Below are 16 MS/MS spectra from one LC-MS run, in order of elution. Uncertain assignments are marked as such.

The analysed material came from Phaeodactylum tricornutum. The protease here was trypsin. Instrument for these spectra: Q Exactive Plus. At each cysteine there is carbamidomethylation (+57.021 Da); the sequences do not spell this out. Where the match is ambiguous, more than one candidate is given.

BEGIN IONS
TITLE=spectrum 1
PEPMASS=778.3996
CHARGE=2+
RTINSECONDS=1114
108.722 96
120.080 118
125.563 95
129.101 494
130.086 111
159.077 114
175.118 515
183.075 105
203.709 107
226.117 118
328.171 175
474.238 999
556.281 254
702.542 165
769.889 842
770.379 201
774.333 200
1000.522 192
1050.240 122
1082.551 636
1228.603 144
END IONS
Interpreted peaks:
y1: 175.118
y4: 474.238
b3: 328.171
b5: 556.281
b10: 1082.551
parent-NH3++: 769.889
Match: NGRVEIIANDQGNR
Reliability: high, 90%

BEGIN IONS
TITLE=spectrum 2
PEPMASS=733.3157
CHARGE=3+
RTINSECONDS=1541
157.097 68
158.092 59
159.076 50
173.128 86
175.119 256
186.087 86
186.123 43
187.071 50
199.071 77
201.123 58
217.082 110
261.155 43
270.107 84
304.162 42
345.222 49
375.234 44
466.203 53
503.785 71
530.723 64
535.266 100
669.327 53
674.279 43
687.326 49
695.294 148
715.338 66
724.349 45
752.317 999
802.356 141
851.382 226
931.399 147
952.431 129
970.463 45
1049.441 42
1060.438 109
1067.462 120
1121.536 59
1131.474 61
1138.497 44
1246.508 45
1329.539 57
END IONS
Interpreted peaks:
y1: 175.119
y3: 375.234
y4: 535.266
y5: 695.294
y6: 752.317
y7: 851.382
y8: 952.431
y9: 1067.462
y10: 1138.497
b2: 157.097
b7: 687.326
b8: 802.356
b9: 931.399
b9++: 466.203
b10: 1060.438
b10++: 530.723
b11: 1131.474
b12: 1246.508
b13++: 674.279
y1-NH3: 158.092
y9-H2O: 1049.441
b13-H2O: 1329.539
a3: 186.123
internal-GE-CO: 159.076
internal-TV-CO: 173.128
internal-GE: 187.071
internal-DT-H2O: 199.071
internal-TV: 201.123
internal-DT: 217.082
Match: VGGEKDTDEEADTVGCCSLR
Reliability: very high, 99%

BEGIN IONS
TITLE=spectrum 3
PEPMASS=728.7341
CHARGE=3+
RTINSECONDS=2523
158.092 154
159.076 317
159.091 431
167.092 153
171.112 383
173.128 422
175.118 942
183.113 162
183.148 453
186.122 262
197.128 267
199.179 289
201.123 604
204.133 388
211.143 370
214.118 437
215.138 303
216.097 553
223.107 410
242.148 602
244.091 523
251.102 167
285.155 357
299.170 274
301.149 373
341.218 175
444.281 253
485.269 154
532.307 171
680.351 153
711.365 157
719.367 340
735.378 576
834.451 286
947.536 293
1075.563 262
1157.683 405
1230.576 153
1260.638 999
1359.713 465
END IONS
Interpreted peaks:
y4: 532.307
y9: 1075.563
y12: 1260.638
y13: 1359.713
y13++: 680.351
b2: 201.123
b6: 485.269
y14-H2O++: 735.378
b2-H2O: 183.113
a2: 173.128
internal-GGV: 214.118
internal-GAS: 216.097
internal-QVG: 285.155
internal-SGGV: 301.149
internal-VIQ: 341.218
Match: LSGGVAVIQVGGASEVEVQEKK
Reliability: high, 90%

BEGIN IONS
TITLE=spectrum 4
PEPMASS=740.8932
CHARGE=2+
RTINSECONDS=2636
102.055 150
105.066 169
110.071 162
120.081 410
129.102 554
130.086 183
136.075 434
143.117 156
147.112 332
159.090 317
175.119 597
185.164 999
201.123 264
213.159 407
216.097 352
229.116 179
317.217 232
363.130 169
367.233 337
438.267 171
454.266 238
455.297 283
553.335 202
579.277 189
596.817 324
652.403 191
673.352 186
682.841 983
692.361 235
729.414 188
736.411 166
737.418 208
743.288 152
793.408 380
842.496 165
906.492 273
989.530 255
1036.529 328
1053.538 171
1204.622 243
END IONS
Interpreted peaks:
y1: 147.112
y3: 317.217
y5: 579.277
y6: 692.361
y7: 793.408
y8: 906.492
b2: 213.159
y1-H2O: 129.102
y1-NH3: 130.086
y7-CH4SO: 729.414
y8-CH4SO: 842.496
y9-CH4SO: 989.530
y11-CH4SO: 1204.622
a2: 185.164
internal-SQM(ox): 363.130
Match: IVSQM(ox)LTLM(ox)DGLK
Reliability: very high, 99%

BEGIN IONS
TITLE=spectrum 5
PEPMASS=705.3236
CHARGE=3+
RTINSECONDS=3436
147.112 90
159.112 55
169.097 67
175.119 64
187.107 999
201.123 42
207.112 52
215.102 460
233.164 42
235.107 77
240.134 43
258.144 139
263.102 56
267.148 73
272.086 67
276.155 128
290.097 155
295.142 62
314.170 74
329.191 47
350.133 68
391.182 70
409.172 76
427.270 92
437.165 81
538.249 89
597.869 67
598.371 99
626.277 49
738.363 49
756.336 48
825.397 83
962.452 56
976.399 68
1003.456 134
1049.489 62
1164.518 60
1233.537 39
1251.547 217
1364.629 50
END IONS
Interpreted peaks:
y1: 147.112
y2: 276.155
y3: 391.182
y4: 538.249
y6: 738.363
y7: 825.397
y8: 962.452
y9: 1049.489
y10: 1164.518
y11: 1251.547
y11++: 626.277
y12: 1364.629
b2: 215.102
b3: 314.170
y2-H2O: 258.144
y11-H2O: 1233.537
a2: 187.107
internal-IS: 201.123
internal-DF-CO: 235.107
internal-DF: 263.102
internal-SSD-H2O: 272.086
internal-SSD: 290.097
internal-SDF: 350.133
internal-SSDF: 437.165
Match: DVVSSDFISDSHSSIFDEK
Reliability: very high, 99%

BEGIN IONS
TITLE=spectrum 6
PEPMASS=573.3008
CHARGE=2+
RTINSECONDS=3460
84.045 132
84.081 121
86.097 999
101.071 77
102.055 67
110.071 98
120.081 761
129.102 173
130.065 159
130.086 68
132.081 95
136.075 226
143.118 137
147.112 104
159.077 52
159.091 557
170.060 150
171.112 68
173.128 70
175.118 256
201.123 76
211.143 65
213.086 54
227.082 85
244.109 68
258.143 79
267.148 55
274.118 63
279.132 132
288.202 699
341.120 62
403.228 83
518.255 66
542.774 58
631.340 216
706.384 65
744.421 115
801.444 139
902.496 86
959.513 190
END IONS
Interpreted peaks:
y1: 175.118
y2: 288.202
y3: 403.228
y4: 518.255
y5: 631.340
y6: 744.421
y7: 801.444
y8: 902.496
y9: 959.513
b2: 244.109
internal-GI-CO: 143.118
internal-GT: 159.077
internal-GI: 171.112
imm. L/I: 86.097
imm. W: 159.091
Match: WGTGILDDIR
Reliability: very high, 99%

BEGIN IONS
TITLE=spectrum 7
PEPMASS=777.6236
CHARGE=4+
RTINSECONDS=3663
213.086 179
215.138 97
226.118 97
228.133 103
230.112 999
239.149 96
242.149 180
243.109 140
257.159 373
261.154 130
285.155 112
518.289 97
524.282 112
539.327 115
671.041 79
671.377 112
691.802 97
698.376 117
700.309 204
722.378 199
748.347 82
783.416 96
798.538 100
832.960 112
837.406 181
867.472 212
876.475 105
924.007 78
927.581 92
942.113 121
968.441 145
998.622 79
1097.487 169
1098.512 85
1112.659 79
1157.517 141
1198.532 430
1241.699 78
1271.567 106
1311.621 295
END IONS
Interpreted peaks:
y2: 261.154
y4: 518.289
y6: 722.378
y7: 837.406
y8: 968.441
y9: 1097.487
y10: 1198.532
y11: 1311.621
b4: 285.155
a4: 257.159
internal-AGV: 228.133
Match: GAGVGGGNDEREQTLNQLLTEMDGFKENK
Reliability: high, 90%

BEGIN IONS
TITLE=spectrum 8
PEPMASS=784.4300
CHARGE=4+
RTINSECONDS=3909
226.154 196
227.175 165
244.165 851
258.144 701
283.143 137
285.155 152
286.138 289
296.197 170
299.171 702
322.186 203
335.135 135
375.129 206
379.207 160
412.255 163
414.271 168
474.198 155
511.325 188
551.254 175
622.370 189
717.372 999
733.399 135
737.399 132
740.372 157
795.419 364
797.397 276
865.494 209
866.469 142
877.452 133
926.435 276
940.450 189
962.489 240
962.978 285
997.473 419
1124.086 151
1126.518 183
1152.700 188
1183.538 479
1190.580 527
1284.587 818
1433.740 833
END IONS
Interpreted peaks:
y2: 244.165
y4: 414.271
y6: 622.370
y7: 737.399
y8: 865.494
y13: 1433.740
y13++: 717.372
y15++: 795.419
y18++: 962.489
y21++: 1124.086
b3: 299.171
b4: 412.255
b5: 511.325
y2-H2O: 226.154
internal-IL: 227.175
internal-IGN: 285.155
internal-GNY: 335.135
internal-AHGL: 379.207
Match: GQILVLTYPLIGNYGVPDENIKDAHGLPK
Reliability: high, 90%

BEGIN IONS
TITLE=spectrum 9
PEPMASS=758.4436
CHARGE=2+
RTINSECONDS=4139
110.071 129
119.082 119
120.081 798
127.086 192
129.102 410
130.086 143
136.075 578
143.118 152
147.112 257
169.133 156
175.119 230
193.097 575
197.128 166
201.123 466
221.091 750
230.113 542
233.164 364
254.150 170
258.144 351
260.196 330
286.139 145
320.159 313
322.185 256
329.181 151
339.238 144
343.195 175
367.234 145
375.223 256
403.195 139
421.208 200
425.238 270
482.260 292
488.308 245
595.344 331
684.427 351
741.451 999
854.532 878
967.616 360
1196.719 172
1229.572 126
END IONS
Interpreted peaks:
y1: 147.112
y2: 260.196
y3: 375.223
y4: 488.308
y6: 684.427
y7: 741.451
y8: 854.532
y9: 967.616
y11: 1196.719
b2: 221.091
b3: 320.159
b4: 421.208
y1-H2O: 129.102
y1-NH3: 130.086
b4-H2O: 403.195
a2: 193.097
internal-PV-CO: 169.133
internal-PV: 197.128
internal-VT: 201.123
internal-TQ: 230.113
internal-GPV: 254.150
internal-VTQ: 329.181
internal-TQI: 343.195
internal-IGPV: 367.234
internal-PVLD: 425.238
imm. Y: 136.075
Match: GYVTQIIGPVLDIK
Reliability: very high, 99%

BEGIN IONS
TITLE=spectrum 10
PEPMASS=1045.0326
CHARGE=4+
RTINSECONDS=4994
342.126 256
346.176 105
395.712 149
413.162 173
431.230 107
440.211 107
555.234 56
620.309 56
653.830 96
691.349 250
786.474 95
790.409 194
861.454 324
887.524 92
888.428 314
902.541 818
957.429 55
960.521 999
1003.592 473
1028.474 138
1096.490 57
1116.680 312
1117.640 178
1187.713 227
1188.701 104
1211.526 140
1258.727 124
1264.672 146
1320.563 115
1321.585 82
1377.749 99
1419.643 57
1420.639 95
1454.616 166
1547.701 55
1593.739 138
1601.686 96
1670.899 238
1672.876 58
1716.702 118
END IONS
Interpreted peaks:
y8: 902.541
y9: 1003.592
y10: 1116.680
y11: 1187.713
y12: 1258.727
y16: 1670.899
b7: 620.309
b8: 691.349
b8++: 346.176
b9: 790.409
b9++: 395.712
b10: 861.454
b10++: 431.230
b11: 960.521
internal-PED: 342.126
internal-PEDA: 413.162
internal-PLND: 440.211
internal-PEDAAA: 555.234
Match: HVSPAGAAVAVPLNDLEM(ox)QAYEVQPEDAAALTPVALAYLR
Reliability: high, 90%

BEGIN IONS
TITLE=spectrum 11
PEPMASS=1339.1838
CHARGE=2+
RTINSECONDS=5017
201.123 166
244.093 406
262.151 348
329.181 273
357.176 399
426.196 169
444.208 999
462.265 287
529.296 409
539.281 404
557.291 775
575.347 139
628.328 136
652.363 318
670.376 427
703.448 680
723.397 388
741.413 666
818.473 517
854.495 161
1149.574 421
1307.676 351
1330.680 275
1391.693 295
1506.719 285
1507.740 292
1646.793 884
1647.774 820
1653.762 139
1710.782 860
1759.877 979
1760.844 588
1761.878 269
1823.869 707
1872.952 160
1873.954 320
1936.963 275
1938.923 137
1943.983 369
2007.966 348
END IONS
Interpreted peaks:
y2: 262.151
y4: 462.265
y5: 575.347
y6: 703.448
y7: 818.473
y10: 1149.574
y12: 1391.693
y13: 1506.719
y14: 1653.762
y15: 1710.782
y16: 1823.869
y17: 1936.963
y18: 2007.966
b2: 201.123
b3: 329.181
b4: 444.208
b5: 557.291
b6: 670.376
b7: 741.413
b8: 854.495
y15-CH4SO: 1646.793
y16-CH4SO: 1759.877
y17-CH4SO: 1872.952
y18-CH4SO: 1943.983
b4-H2O: 426.196
b5-H2O: 539.281
b6-H2O: 652.363
b7-H2O: 723.397
a5: 529.296
parent-NH3++: 1330.680
internal-QD: 244.093
internal-LQD: 357.176
y17-CH4SO iso1: 1873.954
Match: SLQDIIAILGM(ox)DELSEDDKLTVSR
Reliability: very high, 99%

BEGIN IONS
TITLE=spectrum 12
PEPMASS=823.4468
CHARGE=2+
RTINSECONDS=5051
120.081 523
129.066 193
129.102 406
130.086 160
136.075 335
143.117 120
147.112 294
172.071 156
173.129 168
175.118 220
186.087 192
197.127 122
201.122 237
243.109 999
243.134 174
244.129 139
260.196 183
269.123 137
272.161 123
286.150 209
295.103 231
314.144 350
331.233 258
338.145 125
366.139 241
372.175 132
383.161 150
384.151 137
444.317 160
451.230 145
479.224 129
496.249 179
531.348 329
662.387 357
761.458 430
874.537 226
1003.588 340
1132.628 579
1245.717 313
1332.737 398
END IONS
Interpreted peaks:
y1: 147.112
y2: 260.196
y3: 331.233
y4: 444.317
y5: 531.348
y6: 662.387
y7: 761.458
y8: 874.537
y9: 1003.588
y10: 1132.628
y11: 1245.717
y12: 1332.737
b2: 129.066
b3: 243.109
b4: 314.144
y1-H2O: 129.102
y1-NH3: 130.086
b5-H2O: 383.161
b5-NH3: 384.151
b6-H2O: 496.249
a4: 286.150
internal-GN: 172.071
internal-SL-CO: 173.129
internal-NA: 186.087
internal-SL: 201.122
internal-LE: 243.134
internal-ASL: 272.161
internal-LEE: 372.175
Match: AGNASLEEIVMSLALK
Reliability: very high, 99%

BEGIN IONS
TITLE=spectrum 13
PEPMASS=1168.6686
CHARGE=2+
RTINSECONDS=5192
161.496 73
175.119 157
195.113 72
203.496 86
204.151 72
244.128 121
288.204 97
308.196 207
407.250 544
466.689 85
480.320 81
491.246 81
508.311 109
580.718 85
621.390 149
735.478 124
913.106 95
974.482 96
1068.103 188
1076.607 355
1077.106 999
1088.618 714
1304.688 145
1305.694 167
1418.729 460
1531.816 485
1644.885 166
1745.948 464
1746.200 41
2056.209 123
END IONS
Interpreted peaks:
y1: 175.119
y2: 288.204
y9: 1088.618
y11: 1304.688
y12: 1418.729
y13: 1531.816
y15: 1745.948
y19++: 1076.607
y19-NH3++: 1068.103
internal-PP: 195.113
internal-PPL: 308.196
internal-PPLVT: 508.311
y11 iso1: 1305.694
Match: LAPPLVTLLNSEPEIQYVALR
Reliability: high, 90%

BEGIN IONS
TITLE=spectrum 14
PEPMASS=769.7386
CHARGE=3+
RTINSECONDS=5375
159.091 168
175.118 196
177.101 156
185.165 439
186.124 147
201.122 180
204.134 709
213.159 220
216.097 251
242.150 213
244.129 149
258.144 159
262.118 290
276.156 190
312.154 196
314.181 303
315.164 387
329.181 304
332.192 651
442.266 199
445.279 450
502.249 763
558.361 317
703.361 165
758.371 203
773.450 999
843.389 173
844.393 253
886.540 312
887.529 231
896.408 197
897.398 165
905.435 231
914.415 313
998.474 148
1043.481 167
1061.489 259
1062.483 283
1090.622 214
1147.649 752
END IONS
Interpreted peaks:
y2: 204.134
y3: 332.192
y4: 445.279
y5: 558.361
y7: 773.450
y8: 886.540
y10: 1090.622
y11: 1147.649
b2: 213.159
b9: 843.389
b10: 914.415
b11: 1061.489
y2-H2O: 186.124
y3-H2O: 314.181
y3-NH3: 315.164
b10-H2O: 896.408
b10-NH3: 897.398
b11-H2O: 1043.481
a2: 185.165
internal-LS: 201.122
internal-TN: 216.097
internal-QL: 242.150
internal-GGF: 262.118
internal-LSQ: 329.181
internal-LSQL: 442.266
b11 iso1: 1062.483
Match: LVDTNGAGDAFVGGFLSQLIQGK
Reliability: very high, 99%

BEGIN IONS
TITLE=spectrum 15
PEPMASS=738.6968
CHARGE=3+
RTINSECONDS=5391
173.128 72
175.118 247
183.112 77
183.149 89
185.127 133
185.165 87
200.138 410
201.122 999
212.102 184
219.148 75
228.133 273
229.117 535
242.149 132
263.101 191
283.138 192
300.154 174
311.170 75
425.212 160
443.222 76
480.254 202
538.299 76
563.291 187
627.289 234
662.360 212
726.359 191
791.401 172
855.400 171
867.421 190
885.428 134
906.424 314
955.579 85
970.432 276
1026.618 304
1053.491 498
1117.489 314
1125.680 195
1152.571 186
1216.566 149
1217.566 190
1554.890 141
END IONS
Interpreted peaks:
y1: 175.118
y4: 480.254
y5: 627.289
y6: 726.359
y7: 855.400
y8: 970.432
y9: 1117.489
y10: 1216.566
b2: 229.117
b3: 300.154
b9: 885.428
y5-CH4SO: 563.291
y6-CH4SO: 662.360
y7-CH4SO: 791.401
y8-CH4SO: 906.424
y9-CH4SO: 1053.491
y10-CH4SO: 1152.571
b9-H2O: 867.421
a2: 201.122
internal-LA: 185.127
internal-GAL: 242.149
internal-FD: 263.101
y10 iso1: 1217.566
Match: DLATENGALLVFDEVM(ox)TGFR
Reliability: very high, 99%

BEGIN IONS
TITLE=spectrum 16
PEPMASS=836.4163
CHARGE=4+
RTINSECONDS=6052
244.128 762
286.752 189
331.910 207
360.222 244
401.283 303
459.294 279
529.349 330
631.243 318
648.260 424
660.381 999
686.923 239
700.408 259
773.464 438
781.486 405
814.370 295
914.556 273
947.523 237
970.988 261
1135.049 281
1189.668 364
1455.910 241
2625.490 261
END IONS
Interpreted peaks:
y3: 401.283
y4: 529.349
y5: 660.381
y6: 773.464
y10: 1189.668
y19++: 1135.049
b6: 648.260
b6-NH3: 631.243
b8-H2O: 814.370
internal-KD: 244.128
Match: QAFDDAIAELDTLNEESYKDSTLIMQLLR
Reliability: low, 60%